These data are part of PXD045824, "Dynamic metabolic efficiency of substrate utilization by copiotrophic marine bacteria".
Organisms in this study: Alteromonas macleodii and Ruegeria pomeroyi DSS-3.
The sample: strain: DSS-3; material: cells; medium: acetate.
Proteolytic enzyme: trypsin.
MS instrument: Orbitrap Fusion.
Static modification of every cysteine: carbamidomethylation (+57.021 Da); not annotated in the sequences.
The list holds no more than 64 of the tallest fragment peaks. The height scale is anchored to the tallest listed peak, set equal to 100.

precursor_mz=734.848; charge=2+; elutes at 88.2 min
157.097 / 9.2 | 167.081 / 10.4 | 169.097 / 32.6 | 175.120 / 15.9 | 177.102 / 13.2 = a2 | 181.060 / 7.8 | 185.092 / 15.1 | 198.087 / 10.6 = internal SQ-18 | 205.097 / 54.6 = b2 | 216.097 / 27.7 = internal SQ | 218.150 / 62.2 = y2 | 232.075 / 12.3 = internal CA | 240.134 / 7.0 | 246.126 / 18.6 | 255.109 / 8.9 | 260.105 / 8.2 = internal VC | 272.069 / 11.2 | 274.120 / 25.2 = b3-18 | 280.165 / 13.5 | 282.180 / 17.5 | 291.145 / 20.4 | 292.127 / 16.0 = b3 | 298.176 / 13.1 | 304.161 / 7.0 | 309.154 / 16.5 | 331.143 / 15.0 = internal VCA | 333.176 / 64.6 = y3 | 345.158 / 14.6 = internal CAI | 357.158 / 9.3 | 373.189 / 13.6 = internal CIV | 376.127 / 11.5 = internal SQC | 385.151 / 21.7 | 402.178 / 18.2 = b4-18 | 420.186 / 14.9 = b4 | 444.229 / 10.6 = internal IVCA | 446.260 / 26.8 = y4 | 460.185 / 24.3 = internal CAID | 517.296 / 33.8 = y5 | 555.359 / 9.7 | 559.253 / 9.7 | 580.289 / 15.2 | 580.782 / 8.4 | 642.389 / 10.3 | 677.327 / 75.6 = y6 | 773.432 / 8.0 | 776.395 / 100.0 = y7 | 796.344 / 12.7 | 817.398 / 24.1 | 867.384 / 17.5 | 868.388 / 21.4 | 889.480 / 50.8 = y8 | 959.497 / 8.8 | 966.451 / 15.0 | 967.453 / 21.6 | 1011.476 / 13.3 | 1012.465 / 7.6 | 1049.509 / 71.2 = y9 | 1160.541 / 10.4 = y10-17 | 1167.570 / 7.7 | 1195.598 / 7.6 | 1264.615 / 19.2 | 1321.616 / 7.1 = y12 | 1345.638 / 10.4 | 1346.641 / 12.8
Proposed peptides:
1. FGSQCIVCAIDAK (very strong)
Formula: C62H101N17O20S2; Intensity explained: 61%; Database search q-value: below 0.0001; Protein: Imidazole glycerol phosphate synthase subunit HisF (hisF, Q5LU99); Protein positions: 120-132; Protein's organism: Ruegeria pomeroyi